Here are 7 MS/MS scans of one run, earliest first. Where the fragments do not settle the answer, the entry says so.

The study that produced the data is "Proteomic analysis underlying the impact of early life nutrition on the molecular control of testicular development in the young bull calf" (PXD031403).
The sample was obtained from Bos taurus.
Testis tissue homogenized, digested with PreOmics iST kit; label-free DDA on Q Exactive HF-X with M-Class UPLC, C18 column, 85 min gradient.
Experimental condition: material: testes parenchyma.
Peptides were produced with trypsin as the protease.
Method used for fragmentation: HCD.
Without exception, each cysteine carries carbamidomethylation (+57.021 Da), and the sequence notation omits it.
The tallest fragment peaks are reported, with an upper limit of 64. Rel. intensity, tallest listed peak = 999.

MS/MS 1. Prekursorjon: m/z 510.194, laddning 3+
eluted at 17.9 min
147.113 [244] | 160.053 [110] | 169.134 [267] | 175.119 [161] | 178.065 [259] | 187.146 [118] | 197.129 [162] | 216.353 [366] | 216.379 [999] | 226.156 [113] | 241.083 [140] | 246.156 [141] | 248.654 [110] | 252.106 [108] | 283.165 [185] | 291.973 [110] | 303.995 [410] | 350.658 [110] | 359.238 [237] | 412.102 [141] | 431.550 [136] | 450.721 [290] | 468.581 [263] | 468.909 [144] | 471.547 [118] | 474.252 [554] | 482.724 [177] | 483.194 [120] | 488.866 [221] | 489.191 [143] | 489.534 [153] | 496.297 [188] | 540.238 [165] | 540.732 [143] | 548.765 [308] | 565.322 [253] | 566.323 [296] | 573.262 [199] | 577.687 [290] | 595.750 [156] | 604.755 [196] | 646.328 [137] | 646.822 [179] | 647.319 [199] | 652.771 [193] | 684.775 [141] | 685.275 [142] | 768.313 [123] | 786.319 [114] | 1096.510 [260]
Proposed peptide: CCEDGM(ox)RDNPMK (confidence 70%) / CCEDGMRDNPM(ox)K (confidence 20%)
Peak identities, taking the likeliest candidate:
147.113 [244] = y1 | 160.053 [110] = unassigned | 169.134 [267] = unassigned | 175.119 [161] = unassigned | 178.065 [259] = unassigned | 187.146 [118] = unassigned | 197.129 [162] = unassigned | 216.353 [366] = unassigned | 216.379 [999] = unassigned | 226.156 [113] = unassigned | 241.083 [140] = unassigned | 246.156 [141] = unassigned | 248.654 [110] = unassigned | 252.106 [108] = unassigned | 283.165 [185] = unassigned | 291.973 [110] = unassigned | 303.995 [410] = unassigned | 350.658 [110] = unassigned | 359.238 [237] = unassigned | 412.102 [141] = unassigned | 431.550 [136] = unassigned | 450.721 [290] = y8-CH4SO^2 | 468.581 [263] = unassigned | 468.909 [144] = unassigned | 471.547 [118] = unassigned | 474.252 [554] = unassigned | 482.724 [177] = y8^2 | 483.194 [120] = unassigned | 488.866 [221] = precursor-CH4SO^3 | 489.191 [143] = unassigned | 489.534 [153] = unassigned | 496.297 [188] = unassigned | 540.238 [165] = y9^2 | 540.732 [143] = unassigned | 548.765 [308] = unassigned | 565.322 [253] = unassigned | 566.323 [296] = unassigned | 573.262 [199] = unassigned | 577.687 [290] = b9^2 | 595.750 [156] = y10-H2O^2 | 604.755 [196] = y10^2 | 646.328 [137] = unassigned | 646.822 [179] = unassigned | 647.319 [199] = unassigned | 652.771 [193] = y11-CH4SO^2 | 684.775 [141] = y11^2 | 685.275 [142] = y11^2+i | 768.313 [123] = unassigned | 786.319 [114] = unassigned | 1096.510 [260] = unassigned

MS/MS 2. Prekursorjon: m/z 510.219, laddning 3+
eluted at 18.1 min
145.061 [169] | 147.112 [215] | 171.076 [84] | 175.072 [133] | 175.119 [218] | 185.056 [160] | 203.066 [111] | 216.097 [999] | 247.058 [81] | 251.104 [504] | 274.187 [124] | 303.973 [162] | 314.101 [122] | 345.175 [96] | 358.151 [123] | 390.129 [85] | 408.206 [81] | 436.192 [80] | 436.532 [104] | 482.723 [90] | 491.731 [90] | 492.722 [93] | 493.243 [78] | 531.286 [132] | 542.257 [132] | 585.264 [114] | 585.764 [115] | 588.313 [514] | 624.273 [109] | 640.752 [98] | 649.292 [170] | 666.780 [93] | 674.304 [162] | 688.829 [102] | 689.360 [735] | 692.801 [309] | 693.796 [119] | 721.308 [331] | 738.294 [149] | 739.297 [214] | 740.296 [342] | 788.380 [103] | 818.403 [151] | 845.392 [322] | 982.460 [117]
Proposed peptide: SGGDETHGPCQEVR (confidence 99%)
Peak identities:
145.061 [169] = b2 | 147.112 [215] = unassigned | 171.076 [84] = unassigned | 175.072 [133] = unassigned | 175.119 [218] = y1 | 185.056 [160] = unassigned | 203.066 [111] = unassigned | 216.097 [999] = unassigned | 247.058 [81] = unassigned | 251.104 [504] = unassigned | 274.187 [124] = y2 | 303.973 [162] = unassigned | 314.101 [122] = unassigned | 345.175 [96] = unassigned | 358.151 [123] = unassigned | 390.129 [85] = unassigned | 408.206 [81] = unassigned | 436.192 [80] = unassigned | 436.532 [104] = unassigned | 482.723 [90] = y8-H2O^2 | 491.731 [90] = y8^2 | 492.722 [93] = unassigned | 493.243 [78] = unassigned | 531.286 [132] = y4 | 542.257 [132] = y9^2 | 585.264 [114] = unassigned | 585.764 [115] = unassigned | 588.313 [514] = unassigned | 624.273 [109] = unassigned | 640.752 [98] = unassigned | 649.292 [170] = unassigned | 666.780 [93] = unassigned | 674.304 [162] = y5-NH3 | 688.829 [102] = unassigned | 689.360 [735] = unassigned | 692.801 [309] = y12^2 | 693.796 [119] = unassigned | 721.308 [331] = y13^2 | 738.294 [149] = unassigned | 739.297 [214] = unassigned | 740.296 [342] = unassigned | 788.380 [103] = y6 | 818.403 [151] = unassigned | 845.392 [322] = y7 | 982.460 [117] = y8

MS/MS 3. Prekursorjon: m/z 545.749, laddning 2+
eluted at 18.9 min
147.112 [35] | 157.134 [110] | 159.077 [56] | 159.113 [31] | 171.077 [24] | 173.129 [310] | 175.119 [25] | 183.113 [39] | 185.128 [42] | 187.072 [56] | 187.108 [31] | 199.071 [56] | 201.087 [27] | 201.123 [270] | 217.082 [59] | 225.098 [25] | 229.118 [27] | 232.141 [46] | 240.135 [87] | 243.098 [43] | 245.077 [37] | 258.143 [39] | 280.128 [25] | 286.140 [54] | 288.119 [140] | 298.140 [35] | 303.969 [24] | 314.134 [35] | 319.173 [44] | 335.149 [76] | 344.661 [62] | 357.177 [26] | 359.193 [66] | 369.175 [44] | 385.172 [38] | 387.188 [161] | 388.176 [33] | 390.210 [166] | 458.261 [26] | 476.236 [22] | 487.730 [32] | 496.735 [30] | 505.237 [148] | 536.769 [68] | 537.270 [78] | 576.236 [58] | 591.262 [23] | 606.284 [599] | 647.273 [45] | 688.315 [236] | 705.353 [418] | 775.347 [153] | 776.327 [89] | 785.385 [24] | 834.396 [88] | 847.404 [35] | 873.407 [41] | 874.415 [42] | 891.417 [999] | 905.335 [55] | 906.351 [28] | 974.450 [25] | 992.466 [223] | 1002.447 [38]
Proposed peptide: ESVSPDEAEK (confidence 90%)
Peak identities:
147.112 [35] = y1 | 157.134 [110] = unassigned | 159.077 [56] = unassigned | 159.113 [31] = unassigned | 171.077 [24] = unassigned | 173.129 [310] = unassigned | 175.119 [25] = unassigned | 183.113 [39] = unassigned | 185.128 [42] = unassigned | 187.072 [56] = unassigned | 187.108 [31] = unassigned | 199.071 [56] = b2-H2O | 201.087 [27] = unassigned | 201.123 [270] = unassigned | 217.082 [59] = b2 | 225.098 [25] = unassigned | 229.118 [27] = unassigned | 232.141 [46] = unassigned | 240.135 [87] = unassigned | 243.098 [43] = unassigned | 245.077 [37] = unassigned | 258.143 [39] = y2-H2O | 280.128 [25] = unassigned | 286.140 [54] = unassigned | 288.119 [140] = unassigned | 298.140 [35] = b3-H2O | 303.969 [24] = unassigned | 314.134 [35] = unassigned | 319.173 [44] = unassigned | 335.149 [76] = unassigned | 344.661 [62] = y6^2 | 357.177 [26] = unassigned | 359.193 [66] = unassigned | 369.175 [44] = unassigned | 385.172 [38] = b4-H2O | 387.188 [161] = unassigned | 388.176 [33] = y7^2 | 390.210 [166] = unassigned | 458.261 [26] = unassigned | 476.236 [22] = y4 | 487.730 [32] = unassigned | 496.735 [30] = unassigned | 505.237 [148] = unassigned | 536.769 [68] = unassigned | 537.270 [78] = unassigned | 576.236 [58] = unassigned | 591.262 [23] = y5 | 606.284 [599] = unassigned | 647.273 [45] = unassigned | 688.315 [236] = y6 | 705.353 [418] = unassigned | 775.347 [153] = y7 | 776.327 [89] = unassigned | 785.385 [24] = unassigned | 834.396 [88] = unassigned | 847.404 [35] = unassigned | 873.407 [41] = unassigned | 874.415 [42] = y8 | 891.417 [999] = unassigned | 905.335 [55] = unassigned | 906.351 [28] = unassigned | 974.450 [25] = unassigned | 992.466 [223] = unassigned | 1002.447 [38] = unassigned
Probable co-eluting peptide: VTGEVTDASGR (2+), giving y1 175.119, b2 201.123, y2 232.141, y3 319.173, b4 387.188, y4 390.210, y5 505.237, y6 606.284, y7 705.353, y8 834.396, y9 891.417, y10 992.466

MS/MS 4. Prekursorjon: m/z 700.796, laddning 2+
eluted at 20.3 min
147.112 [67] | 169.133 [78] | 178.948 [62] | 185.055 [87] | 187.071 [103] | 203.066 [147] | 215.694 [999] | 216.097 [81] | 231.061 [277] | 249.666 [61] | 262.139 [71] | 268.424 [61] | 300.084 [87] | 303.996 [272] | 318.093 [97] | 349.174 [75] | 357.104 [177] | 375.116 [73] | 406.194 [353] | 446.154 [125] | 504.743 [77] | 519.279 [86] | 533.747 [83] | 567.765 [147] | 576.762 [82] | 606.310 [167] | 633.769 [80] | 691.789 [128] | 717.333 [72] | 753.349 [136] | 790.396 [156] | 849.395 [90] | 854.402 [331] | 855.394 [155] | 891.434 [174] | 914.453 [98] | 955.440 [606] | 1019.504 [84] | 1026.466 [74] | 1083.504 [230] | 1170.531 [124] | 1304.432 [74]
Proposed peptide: DDSGATTM(ox)SIGSDK (confidence 99%)
Peak identities:
147.112 [67] = y1 | 169.133 [78] = unassigned | 178.948 [62] = unassigned | 185.055 [87] = unassigned | 187.071 [103] = unassigned | 203.066 [147] = a2 | 215.694 [999] = unassigned | 216.097 [81] = internal-SGA | 231.061 [277] = b2 | 249.666 [61] = unassigned | 262.139 [71] = y2 | 268.424 [61] = unassigned | 300.084 [87] = b3-H2O | 303.996 [272] = unassigned | 318.093 [97] = b3 | 349.174 [75] = y3 | 357.104 [177] = b4-H2O | 375.116 [73] = b4 | 406.194 [353] = y4 | 446.154 [125] = b5 | 504.743 [77] = y10-H2O^2 | 519.279 [86] = y5 | 533.747 [83] = y11-NH3^2 | 567.765 [147] = unassigned | 576.762 [82] = y12-H2O^2 | 606.310 [167] = y6 | 633.769 [80] = unassigned | 691.789 [128] = precursor-H2O^2 | 717.333 [72] = unassigned | 753.349 [136] = y7 | 790.396 [156] = y8-CH4SO | 849.395 [90] = unassigned | 854.402 [331] = y8 | 855.394 [155] = unassigned | 891.434 [174] = unassigned | 914.453 [98] = unassigned | 955.440 [606] = y9 | 1019.504 [84] = y11-CH4SO | 1026.466 [74] = y10 | 1083.504 [230] = y11 | 1170.531 [124] = y12 | 1304.432 [74] = unassigned

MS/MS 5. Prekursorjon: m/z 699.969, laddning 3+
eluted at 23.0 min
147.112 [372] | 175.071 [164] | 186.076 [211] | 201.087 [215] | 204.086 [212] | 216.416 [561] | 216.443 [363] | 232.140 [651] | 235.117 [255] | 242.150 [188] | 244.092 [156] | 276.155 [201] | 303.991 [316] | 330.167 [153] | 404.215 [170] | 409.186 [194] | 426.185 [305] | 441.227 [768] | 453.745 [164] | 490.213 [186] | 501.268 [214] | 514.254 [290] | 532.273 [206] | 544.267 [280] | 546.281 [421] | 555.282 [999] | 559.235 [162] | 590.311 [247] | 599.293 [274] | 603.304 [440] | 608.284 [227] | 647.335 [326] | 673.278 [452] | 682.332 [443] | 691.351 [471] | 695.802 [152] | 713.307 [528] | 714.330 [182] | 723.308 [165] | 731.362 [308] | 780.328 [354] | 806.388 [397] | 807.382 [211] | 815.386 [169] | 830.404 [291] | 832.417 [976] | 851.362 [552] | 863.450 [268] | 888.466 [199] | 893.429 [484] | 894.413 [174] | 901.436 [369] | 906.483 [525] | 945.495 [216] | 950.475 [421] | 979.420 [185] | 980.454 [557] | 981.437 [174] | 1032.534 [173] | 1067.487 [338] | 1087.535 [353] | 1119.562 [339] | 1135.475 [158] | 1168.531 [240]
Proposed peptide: AEQTNEPCTSSSSESDLQK (confidence 99%)
Peak identities:
147.112 [372] = y1 | 175.071 [164] = unassigned | 186.076 [211] = unassigned | 201.087 [215] = b2 | 204.086 [212] = unassigned | 216.416 [561] = unassigned | 216.443 [363] = unassigned | 232.140 [651] = unassigned | 235.117 [255] = unassigned | 242.150 [188] = unassigned | 244.092 [156] = unassigned | 276.155 [201] = unassigned | 303.991 [316] = unassigned | 330.167 [153] = unassigned | 404.215 [170] = unassigned | 409.186 [194] = unassigned | 426.185 [305] = unassigned | 441.227 [768] = unassigned | 453.745 [164] = unassigned | 490.213 [186] = unassigned | 501.268 [214] = unassigned | 514.254 [290] = unassigned | 532.273 [206] = unassigned | 544.267 [280] = unassigned | 546.281 [421] = unassigned | 555.282 [999] = unassigned | 559.235 [162] = unassigned | 590.311 [247] = y5 | 599.293 [274] = unassigned | 603.304 [440] = unassigned | 608.284 [227] = unassigned | 647.335 [326] = unassigned | 673.278 [452] = b6 | 682.332 [443] = unassigned | 691.351 [471] = unassigned | 695.802 [152] = unassigned | 713.307 [528] = y13^2 | 714.330 [182] = unassigned | 723.308 [165] = unassigned | 731.362 [308] = unassigned | 780.328 [354] = unassigned | 806.388 [397] = y7 | 807.382 [211] = unassigned | 815.386 [169] = unassigned | 830.404 [291] = unassigned | 832.417 [976] = unassigned | 851.362 [552] = unassigned | 863.450 [268] = unassigned | 888.466 [199] = unassigned | 893.429 [484] = y8 | 894.413 [174] = unassigned | 901.436 [369] = unassigned | 906.483 [525] = unassigned | 945.495 [216] = unassigned | 950.475 [421] = unassigned | 979.420 [185] = unassigned | 980.454 [557] = y9 | 981.437 [174] = unassigned | 1032.534 [173] = unassigned | 1067.487 [338] = y10 | 1087.535 [353] = unassigned | 1119.562 [339] = unassigned | 1135.475 [158] = unassigned | 1168.531 [240] = y11
Probable co-eluting peptide: EELQANGSAPAADK (2+), giving y4 404.215, y5 501.268, y9 830.404, y10 901.436

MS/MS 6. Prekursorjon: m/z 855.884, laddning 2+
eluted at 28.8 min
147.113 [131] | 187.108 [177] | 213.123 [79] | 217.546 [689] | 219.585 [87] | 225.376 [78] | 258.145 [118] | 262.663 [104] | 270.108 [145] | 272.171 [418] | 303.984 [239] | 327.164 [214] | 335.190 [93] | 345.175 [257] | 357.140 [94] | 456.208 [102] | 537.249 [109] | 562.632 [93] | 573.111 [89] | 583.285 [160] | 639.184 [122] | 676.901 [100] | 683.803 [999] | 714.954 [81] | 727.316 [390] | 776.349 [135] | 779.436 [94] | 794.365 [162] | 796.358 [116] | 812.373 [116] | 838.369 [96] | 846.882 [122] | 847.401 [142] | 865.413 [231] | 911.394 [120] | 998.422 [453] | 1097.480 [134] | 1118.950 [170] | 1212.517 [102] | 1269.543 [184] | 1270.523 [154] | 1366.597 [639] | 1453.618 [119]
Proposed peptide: TGVSPGDVSDSATSDSTK (confidence 99%)
Peak identities:
147.113 [131] = y1 | 187.108 [177] = internal-VS | 213.123 [79] = unassigned | 217.546 [689] = unassigned | 219.585 [87] = unassigned | 225.376 [78] = unassigned | 258.145 [118] = b3 | 262.663 [104] = unassigned | 270.108 [145] = internal-PGD | 272.171 [418] = unassigned | 303.984 [239] = unassigned | 327.164 [214] = b4-H2O | 335.190 [93] = y3 | 345.175 [257] = b4 | 357.140 [94] = internal-SPGD | 456.208 [102] = y9^2 | 537.249 [109] = y5 | 562.632 [93] = unassigned | 573.111 [89] = unassigned | 583.285 [160] = unassigned | 639.184 [122] = unassigned | 676.901 [100] = unassigned | 683.803 [999] = y14^2 | 714.954 [81] = unassigned | 727.316 [390] = y15^2 | 776.349 [135] = unassigned | 779.436 [94] = unassigned | 794.365 [162] = unassigned | 796.358 [116] = y8 | 812.373 [116] = unassigned | 838.369 [96] = unassigned | 846.882 [122] = precursor-H2O^2 | 847.401 [142] = unassigned | 865.413 [231] = unassigned | 911.394 [120] = y9 | 998.422 [453] = y10 | 1097.480 [134] = y11 | 1118.950 [170] = unassigned | 1212.517 [102] = y12 | 1269.543 [184] = y13 | 1270.523 [154] = unassigned | 1366.597 [639] = y14 | 1453.618 [119] = y15

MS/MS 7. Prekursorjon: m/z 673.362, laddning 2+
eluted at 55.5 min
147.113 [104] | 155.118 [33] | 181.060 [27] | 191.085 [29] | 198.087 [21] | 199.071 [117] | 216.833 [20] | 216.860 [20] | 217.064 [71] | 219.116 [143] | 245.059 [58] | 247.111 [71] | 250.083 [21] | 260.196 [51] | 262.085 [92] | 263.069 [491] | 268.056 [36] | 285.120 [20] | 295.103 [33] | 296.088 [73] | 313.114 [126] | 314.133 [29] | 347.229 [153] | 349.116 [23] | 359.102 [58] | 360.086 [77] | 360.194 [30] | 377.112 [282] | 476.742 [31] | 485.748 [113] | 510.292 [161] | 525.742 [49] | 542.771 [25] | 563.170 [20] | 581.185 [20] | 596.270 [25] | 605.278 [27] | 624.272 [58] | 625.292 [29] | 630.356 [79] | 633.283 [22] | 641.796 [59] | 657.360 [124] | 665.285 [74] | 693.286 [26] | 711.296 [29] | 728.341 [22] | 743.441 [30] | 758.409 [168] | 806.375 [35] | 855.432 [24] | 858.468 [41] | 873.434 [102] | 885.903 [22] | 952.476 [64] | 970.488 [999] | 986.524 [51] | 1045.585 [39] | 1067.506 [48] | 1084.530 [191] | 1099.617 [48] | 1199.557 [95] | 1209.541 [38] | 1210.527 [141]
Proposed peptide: M(ox)VIQDIPAVTSR (confidence 90%)
Peak identities:
147.113 [104] = unassigned | 155.118 [33] = unassigned | 181.060 [27] = unassigned | 191.085 [29] = unassigned | 198.087 [21] = unassigned | 199.071 [117] = unassigned | 216.833 [20] = unassigned | 216.860 [20] = unassigned | 217.064 [71] = unassigned | 219.116 [143] = a2 | 245.059 [58] = unassigned | 247.111 [71] = b2 | 250.083 [21] = unassigned | 260.196 [51] = unassigned | 262.085 [92] = unassigned | 263.069 [491] = unassigned | 268.056 [36] = unassigned | 285.120 [20] = unassigned | 295.103 [33] = unassigned | 296.088 [73] = unassigned | 313.114 [126] = unassigned | 314.133 [29] = unassigned | 347.229 [153] = unassigned | 349.116 [23] = unassigned | 359.102 [58] = unassigned | 360.086 [77] = unassigned | 360.194 [30] = b3 | 377.112 [282] = unassigned | 476.742 [31] = unassigned | 485.748 [113] = unassigned | 510.292 [161] = unassigned | 525.742 [49] = unassigned | 542.771 [25] = unassigned | 563.170 [20] = unassigned | 581.185 [20] = unassigned | 596.270 [25] = unassigned | 605.278 [27] = unassigned | 624.272 [58] = unassigned | 625.292 [29] = unassigned | 630.356 [79] = y6 | 633.283 [22] = unassigned | 641.796 [59] = unassigned | 657.360 [124] = unassigned | 665.285 [74] = unassigned | 693.286 [26] = unassigned | 711.296 [29] = unassigned | 728.341 [22] = unassigned | 743.441 [30] = y7 | 758.409 [168] = unassigned | 806.375 [35] = unassigned | 855.432 [24] = unassigned | 858.468 [41] = y8 | 873.434 [102] = unassigned | 885.903 [22] = unassigned | 952.476 [64] = unassigned | 970.488 [999] = unassigned | 986.524 [51] = y9 | 1045.585 [39] = unassigned | 1067.506 [48] = unassigned | 1084.530 [191] = unassigned | 1099.617 [48] = y10 | 1199.557 [95] = unassigned | 1209.541 [38] = unassigned | 1210.527 [141] = unassigned
Probable co-eluting peptide: M(ox)DNPDTFYSLK (2+), giving y1 147.113, y2 260.196, b2 263.069, y3 347.229, b3 377.112, y4 510.292, y5 657.360, y6 758.409, y7 873.434, y8 970.488, y9 1084.530, y10 1199.557